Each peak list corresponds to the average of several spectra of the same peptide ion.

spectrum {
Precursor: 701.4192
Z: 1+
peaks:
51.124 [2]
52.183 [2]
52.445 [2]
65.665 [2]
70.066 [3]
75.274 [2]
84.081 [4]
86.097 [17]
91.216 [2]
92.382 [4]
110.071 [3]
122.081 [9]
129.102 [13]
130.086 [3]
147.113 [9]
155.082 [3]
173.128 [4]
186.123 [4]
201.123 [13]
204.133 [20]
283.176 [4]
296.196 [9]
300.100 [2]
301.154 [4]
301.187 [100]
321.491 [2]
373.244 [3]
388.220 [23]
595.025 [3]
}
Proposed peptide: LSLSPGK
Conf.: 99%
Mods: none
Calculated monoisotopic mass: 700.4119 Da
Cleavages seen: 5 of 6
Explained peaks: 301.187 y_3 | 388.220 y_4 | 204.133 y_2 | 86.097 immonium L/I | 129.102 y_1-H2O | 201.123 b_2 | 147.113 y_1 | 283.176 y_3-H2O | 173.128 a_2 | 84.081 immonium K-NH3 | 186.123 y_2-H2O | 70.066 immonium P | 155.082 internal PG

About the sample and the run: Fragmentation was done with HCD.